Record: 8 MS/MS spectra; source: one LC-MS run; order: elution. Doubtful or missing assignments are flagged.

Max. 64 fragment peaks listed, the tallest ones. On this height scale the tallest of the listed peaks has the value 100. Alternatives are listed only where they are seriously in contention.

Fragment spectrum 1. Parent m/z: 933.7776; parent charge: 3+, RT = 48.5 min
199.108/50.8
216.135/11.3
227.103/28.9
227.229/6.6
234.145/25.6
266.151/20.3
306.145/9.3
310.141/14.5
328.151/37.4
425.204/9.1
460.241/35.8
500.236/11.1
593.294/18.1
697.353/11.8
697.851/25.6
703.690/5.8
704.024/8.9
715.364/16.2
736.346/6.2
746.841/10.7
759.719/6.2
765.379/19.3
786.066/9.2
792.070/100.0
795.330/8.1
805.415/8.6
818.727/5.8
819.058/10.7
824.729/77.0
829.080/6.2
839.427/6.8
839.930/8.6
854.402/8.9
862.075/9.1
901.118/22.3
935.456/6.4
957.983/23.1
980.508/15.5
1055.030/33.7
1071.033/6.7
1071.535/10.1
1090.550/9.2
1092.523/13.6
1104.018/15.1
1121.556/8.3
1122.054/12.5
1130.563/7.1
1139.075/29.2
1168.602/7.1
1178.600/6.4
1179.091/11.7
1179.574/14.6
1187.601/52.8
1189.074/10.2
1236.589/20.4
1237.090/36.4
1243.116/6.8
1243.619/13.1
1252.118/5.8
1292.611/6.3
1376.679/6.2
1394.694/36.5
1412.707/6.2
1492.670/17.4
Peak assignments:
199.11,b2
216.14,y2-H2O
227.10,int(PE)
234.15,y2
266.15,int(PPA)
310.14,b3-H2O
328.15,b3
425.20,b4
460.24,y4
500.24,int(PSSID)
593.29,b6
697.35,y7-H3PO4
697.85,y13-H3PO4²⁺
746.84,y13²⁺
795.33,y7
805.42,y15-H3PO4²⁺
824.73,y23³⁺
854.40,y15²⁺
901.12,precursor-H3PO4³⁺
1055.03,y20-H3PO4²⁺
1090.55,y21-H3PO4²⁺
1092.52,b11
1104.02,y20²⁺
1121.56,b22-H3PO4²⁺
1122.05,b22-H3PO4²⁺ isotope
1139.08,y22-H3PO4²⁺
1168.60,y11-H3PO4
1187.60,y23-H3PO4²⁺
1236.59,y23²⁺
1237.09,y23²⁺ isotope
1252.12,y24-H3PO4²⁺
1394.69,y13-H3PO4
1492.67,y13
Proposed sequence: TPEPPAPSSIDSKPESEVRPAS[Phospho]PESK
P(correct): 0.75
Alternative assignments: TPEPPAPSSIDSKPES[Phospho]EVRPASPESK (0.10); other (0.15)
From protein: Eukaryotic translation initiation factor 4 gamma 1a isoform X1 (eif4g1a, A0A8M3B020)
Protein's organism: Danio rerio

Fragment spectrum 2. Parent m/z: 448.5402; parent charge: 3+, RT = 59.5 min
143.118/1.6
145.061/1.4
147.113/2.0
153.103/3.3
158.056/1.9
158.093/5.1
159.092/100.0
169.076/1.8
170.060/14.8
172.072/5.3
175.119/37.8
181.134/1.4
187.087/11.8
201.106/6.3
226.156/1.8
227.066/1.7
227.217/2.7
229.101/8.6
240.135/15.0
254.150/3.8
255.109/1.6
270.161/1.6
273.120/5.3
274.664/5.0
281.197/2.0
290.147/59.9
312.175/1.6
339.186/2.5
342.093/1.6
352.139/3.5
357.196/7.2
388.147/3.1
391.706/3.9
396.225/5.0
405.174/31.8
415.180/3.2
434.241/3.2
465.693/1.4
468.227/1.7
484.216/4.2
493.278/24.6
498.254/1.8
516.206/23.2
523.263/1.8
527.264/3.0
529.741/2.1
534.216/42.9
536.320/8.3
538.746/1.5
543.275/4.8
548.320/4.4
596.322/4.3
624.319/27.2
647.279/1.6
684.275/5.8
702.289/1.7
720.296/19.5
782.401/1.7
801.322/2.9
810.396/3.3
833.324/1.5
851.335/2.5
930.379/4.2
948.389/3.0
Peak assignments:
158.09,y1-NH3
159.09,W immonium
175.12,y1
201.11,int(PM-CO)
226.16,int(KP)
229.10,int(PM)
240.14,a3
273.12,y2-NH3
290.15,y2
352.14,y5-NH3²⁺
357.20,int(KPM)
388.15,y3-NH3
396.23,b4
405.17,y3
415.18,int(PMW)
465.69,y7-H2O²⁺
493.28,b5
516.21,y4-H2O
529.74,y8-H2O²⁺
534.22,y4
538.75,y8²⁺
543.28,int(KPMW)
596.32,a6
624.32,b6
702.29,y5-H2O
720.30,y5
782.40,a7
810.40,b7
833.32,y6-H2O
851.34,y6
930.38,y7-H2O
948.39,y7
Proposed sequence: D[Dehydrated]GIKPMWEDDR
P(correct): 0.80
Alternative assignments: other (0.20)

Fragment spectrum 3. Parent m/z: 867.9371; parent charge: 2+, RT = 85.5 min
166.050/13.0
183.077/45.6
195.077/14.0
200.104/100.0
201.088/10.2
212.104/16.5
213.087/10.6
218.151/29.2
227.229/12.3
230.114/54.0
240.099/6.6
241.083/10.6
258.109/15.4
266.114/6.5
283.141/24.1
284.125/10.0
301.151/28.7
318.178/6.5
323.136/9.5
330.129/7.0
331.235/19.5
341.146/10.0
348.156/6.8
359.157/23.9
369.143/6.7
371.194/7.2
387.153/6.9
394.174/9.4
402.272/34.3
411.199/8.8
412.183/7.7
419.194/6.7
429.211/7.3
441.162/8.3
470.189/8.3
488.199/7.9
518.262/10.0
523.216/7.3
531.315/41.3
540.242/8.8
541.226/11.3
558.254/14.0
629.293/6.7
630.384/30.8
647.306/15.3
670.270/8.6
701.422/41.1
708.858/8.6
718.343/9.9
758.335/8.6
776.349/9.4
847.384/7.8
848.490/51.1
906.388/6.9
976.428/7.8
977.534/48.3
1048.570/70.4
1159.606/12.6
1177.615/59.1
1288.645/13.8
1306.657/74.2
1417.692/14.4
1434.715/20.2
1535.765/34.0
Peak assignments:
183.08,b2-NH3
200.10,b2
201.09,int(Q[Deamidated]A)
212.10,int(QT-H2O)
218.15,y2
230.11,int(QT)
240.10,int(QE-H2O)
258.11,int(QE)
283.14,b3-H2O
284.13,b3-NH3
301.15,b3
330.13,int(EQ[Deamidated]A)
331.24,y3
341.15,int(TQE-H2O)
348.16,int(AEF)
359.16,int(TQE)
369.14,int(QEQ[Deamidated]-H2O)
371.19,int(AVEA)
387.15,int(QEQ[Deamidated])
402.27,y4
411.20,b4-H2O
412.18,b4-NH3
419.19,int(AEFA)
429.21,b4
488.20,int(TQEQ[Deamidated])
531.32,y5
540.24,b5-H2O
541.23,b5-NH3
558.25,b5
630.38,y6
670.27,b6-NH3
701.42,y7
708.86,y13-H2O²⁺
758.34,b7
848.49,y8
977.53,y9
1048.57,y10
1159.61,y11-H2O
1177.62,y11
1288.65,y12-H2O
1306.66,y12
1417.69,y13-NH3
1434.72,y13
1535.77,y14
Proposed sequence: AQTQEQ[Deamidated]AEFAVEALAK
P(correct): 0.99
Molecular formula: C75H119N19O28
Intensity explained: 85%
Bonds covered: 13 of 15
Order not shown by the fragments: A1-Q2, A15-K16

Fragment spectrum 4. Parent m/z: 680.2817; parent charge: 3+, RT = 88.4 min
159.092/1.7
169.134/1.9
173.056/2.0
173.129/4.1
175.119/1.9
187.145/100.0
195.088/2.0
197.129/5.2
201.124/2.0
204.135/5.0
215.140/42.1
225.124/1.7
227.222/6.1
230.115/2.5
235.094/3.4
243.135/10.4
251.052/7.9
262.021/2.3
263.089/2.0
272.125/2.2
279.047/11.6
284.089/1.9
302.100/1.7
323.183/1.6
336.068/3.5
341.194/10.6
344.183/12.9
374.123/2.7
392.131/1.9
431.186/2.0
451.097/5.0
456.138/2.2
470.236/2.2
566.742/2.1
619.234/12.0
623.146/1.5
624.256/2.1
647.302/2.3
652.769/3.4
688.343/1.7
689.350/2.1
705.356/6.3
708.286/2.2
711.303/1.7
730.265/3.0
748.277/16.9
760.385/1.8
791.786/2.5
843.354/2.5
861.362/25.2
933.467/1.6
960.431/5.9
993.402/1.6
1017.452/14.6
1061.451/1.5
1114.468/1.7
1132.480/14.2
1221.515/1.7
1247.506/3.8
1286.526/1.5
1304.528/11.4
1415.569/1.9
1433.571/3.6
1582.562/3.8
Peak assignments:
173.06,int(GD)
187.15,a2
195.09,int(HG)
197.13,b2-H2O
204.14,y2
215.14,b2
225.12,int(IE-H2O)
235.09,int(IC[+45.9877]-CO)
243.14,int(IE)
251.05,int(C[+45.9877]E-CO)
263.09,int(IC[+45.9877])
272.13,int(N[+0.9840]GV)
279.05,int(C[+45.9877]E)
284.09,int(EGD-H2O)
302.10,int(EGD)
323.18,y3-H2O
336.07,int(C[+45.9877]EG)
341.19,y3
344.18,b3
374.12,int(EIC[+45.9877]-H2O)
392.13,int(EIC[+45.9877])
431.19,y7²⁺
451.10,int(C[+45.9877]EGD)
470.24,y4
566.74,y10²⁺
619.23,y5
624.26,y11²⁺
652.77,y12²⁺
708.29,y13-H2O²⁺
730.27,y6-H2O
748.28,y6
791.79,y14²⁺
843.35,y7-H2O
861.36,y7
960.43,y8
1017.45,y9
1114.47,y10-H2O
1132.48,y10
1247.51,y11
1286.53,y12-H2O
1304.53,y12
1415.57,y13-H2O
1433.57,y13
1582.56,y14
Proposed sequence: TIEIC[+45.9877]EGDN[+0.9840]GVLEC[+45.9877]EHGK
P(correct): 0.90
From protein: Similar to Latrophilin-2 precursor (Calcium-independent alpha-latrotoxin receptor 2) (Latrophilin homolog 1) (Lectomedin-1) (si:dkey-90l23.1, A0AB13A981)
Protein's organism: Danio rerio

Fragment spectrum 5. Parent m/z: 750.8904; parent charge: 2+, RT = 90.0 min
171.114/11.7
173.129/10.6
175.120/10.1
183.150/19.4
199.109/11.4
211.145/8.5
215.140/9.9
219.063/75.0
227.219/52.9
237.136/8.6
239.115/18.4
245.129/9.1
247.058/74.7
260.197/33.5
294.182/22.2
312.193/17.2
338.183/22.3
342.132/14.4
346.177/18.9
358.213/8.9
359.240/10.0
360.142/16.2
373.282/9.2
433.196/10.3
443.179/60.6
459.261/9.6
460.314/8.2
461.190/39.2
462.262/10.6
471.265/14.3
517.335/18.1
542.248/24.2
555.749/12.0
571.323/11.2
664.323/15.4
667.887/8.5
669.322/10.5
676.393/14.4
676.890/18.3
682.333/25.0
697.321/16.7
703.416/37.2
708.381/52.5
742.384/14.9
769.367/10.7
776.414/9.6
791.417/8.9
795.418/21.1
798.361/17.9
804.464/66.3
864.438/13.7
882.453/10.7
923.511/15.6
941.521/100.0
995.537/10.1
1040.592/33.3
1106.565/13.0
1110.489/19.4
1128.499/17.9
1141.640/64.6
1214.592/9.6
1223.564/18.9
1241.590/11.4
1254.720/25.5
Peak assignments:
183.15,int(PI-CO)
211.15,int(PI)
215.14,int(IT)
219.06,a2
237.14,int(VH)
239.12,int(HT)
247.06,b2
260.20,y2
294.18,int(PIT-H2O)
312.19,int(PIT)
338.18,int(TVH)
342.13,b3-H2O
360.14,b3
373.28,y3
433.20,a4
443.18,b4-H2O
460.31,y4
461.19,b4
462.26,y8-H2O²⁺
471.27,y8²⁺
517.34,y5
542.25,b5-H2O
555.75,b10-H2O²⁺
571.32,y10²⁺
669.32,a6
676.39,y12²⁺
676.89,y12²⁺ isotope
697.32,b6
703.42,y6
742.38,precursor-NH3²⁺
798.36,b7
804.46,y7
923.51,y8-H2O
941.52,y8
1040.59,y9
1110.49,b10-H2O
1128.50,b10
1141.64,y10
1223.56,b11-H2O
1241.59,b11
1254.72,y11
Proposed sequence: C[+45.9877]PITVHTWGSLIK
P(correct): 0.90
From protein: Wilms tumor protein homolog (42sp43, A0A8M1NDU3)
Protein's organism: Danio rerio

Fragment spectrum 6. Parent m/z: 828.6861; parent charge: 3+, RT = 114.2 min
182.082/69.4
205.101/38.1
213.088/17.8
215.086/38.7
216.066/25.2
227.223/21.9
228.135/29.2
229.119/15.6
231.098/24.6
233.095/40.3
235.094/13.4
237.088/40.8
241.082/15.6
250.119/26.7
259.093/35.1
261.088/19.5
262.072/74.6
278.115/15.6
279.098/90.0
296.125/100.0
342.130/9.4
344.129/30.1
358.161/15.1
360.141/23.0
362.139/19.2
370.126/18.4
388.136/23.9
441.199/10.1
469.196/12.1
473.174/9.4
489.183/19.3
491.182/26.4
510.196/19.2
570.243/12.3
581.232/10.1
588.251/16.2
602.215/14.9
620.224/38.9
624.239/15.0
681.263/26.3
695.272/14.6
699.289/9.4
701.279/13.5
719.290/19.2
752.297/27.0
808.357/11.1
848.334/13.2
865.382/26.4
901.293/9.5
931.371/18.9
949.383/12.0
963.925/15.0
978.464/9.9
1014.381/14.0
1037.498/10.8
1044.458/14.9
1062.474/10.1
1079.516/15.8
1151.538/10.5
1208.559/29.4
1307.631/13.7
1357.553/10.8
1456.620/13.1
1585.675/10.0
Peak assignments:
182.08,y1
205.10,a2
213.09,int(TE-H2O)
215.09,b2-H2O
228.14,int(IN)
229.12,int(EV)
231.10,int(TE)
233.10,b2
241.08,int(EE-H2O)
259.09,int(EE)
278.12,y2-H2O
279.10,y2-NH3
296.13,y2
342.13,int(TEE-H2O)
344.13,b3-H2O
358.16,int(EEV)
360.14,int(TEE)
362.14,b3
370.13,int(EEE-H2O)
388.14,int(EEE)
473.17,b4-H2O
489.18,int(TEEE)
491.18,b4
602.22,b5-H2O
620.22,b5
701.28,b6-H2O
719.29,b6
848.33,b7
931.37,b8-H2O
949.38,b8
963.93,b18²⁺
1044.46,b9-H2O
1062.47,b9
Proposed sequence: MTEEEVETLLAGHEDANGC[+45.9877]INY
P(correct): 0.90

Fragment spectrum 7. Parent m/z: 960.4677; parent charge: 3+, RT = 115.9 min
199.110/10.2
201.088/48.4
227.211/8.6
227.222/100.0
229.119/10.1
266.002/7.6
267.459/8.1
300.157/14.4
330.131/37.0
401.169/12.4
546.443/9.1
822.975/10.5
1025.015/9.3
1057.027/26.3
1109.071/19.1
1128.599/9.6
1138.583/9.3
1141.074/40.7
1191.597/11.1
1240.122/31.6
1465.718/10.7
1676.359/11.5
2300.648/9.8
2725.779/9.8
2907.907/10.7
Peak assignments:
199.11,int(PT)
201.09,b2
330.13,b3
401.17,b4
1057.03,y19²⁺
1109.07,y21-CH4SO²⁺
1141.07,y21²⁺
1191.60,y22²⁺
1240.12,y23²⁺
Proposed sequence: AEEAPTPAPVC[Methylthio]LVEETTM[Oxidation]QAASPIVLK, carrying a sodium ion in place of a proton (+21.982 Da) at an undetermined site
P(correct): 0.40
Alternative assignments: other (0.60)

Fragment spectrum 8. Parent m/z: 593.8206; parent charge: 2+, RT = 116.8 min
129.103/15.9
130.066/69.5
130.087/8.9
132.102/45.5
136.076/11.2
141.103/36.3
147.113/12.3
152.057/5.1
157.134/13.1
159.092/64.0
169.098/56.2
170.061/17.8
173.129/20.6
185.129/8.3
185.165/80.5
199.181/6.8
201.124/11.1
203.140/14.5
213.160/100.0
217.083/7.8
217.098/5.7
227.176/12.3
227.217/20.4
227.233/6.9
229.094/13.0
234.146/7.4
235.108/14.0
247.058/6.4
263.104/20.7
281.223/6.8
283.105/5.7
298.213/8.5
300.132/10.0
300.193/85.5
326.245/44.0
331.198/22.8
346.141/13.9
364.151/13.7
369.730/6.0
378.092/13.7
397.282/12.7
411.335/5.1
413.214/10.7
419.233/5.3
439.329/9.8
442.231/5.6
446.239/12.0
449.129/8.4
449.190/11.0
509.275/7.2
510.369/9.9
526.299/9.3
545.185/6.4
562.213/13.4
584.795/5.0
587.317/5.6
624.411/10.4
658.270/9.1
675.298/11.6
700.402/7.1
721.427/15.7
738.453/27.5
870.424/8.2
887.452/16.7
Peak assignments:
132.10,y1
141.10,int(PA-CO)
169.10,int(PA)
185.13,y2-H2O
185.17,a2
199.18,int(IL-CO)
203.14,y2
213.16,b2
227.18,int(IL)
229.09,int(NN)
247.06,int(C[+45.9877]P)
298.21,int(ILA)
300.13,int(ANN)
300.19,y3
326.25,b3
378.09,int(NNC[+45.9877])
397.28,int(VILA)
411.34,a4
413.21,int(LANN)
439.33,b4
449.13,int(ANNC[+45.9877])
449.19,y4
510.37,b5
624.41,b6
721.43,b7-NH3
738.45,b7
870.42,b8-NH3
887.45,b8
Proposed sequence: LVILANNC[+45.9877]PAL
P(correct): 0.90
From protein: Large ribosomal subunit protein eL30 (rpl30, Q7ZUG6)
Protein's organism: Danio rerio

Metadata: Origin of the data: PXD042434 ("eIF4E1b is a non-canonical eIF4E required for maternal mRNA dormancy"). Organism: Danio rerio. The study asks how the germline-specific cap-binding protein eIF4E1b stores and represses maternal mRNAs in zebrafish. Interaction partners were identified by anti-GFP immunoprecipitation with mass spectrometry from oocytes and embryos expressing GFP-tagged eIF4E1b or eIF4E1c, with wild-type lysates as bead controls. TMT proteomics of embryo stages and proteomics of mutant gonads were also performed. Anti-GFP agarose immunoprecipitation from oocyte or embryo lysates, on-bead tryptic digestion; nanoLC (PepMap C18, 120 min gradient) on Orbitrap Exploris 480 or Orbitrap Eclipse with FAIMS, data-dependent acquisition. The enzyme used for digestion was trypsin. Spectra were acquired by HCD fragmentation.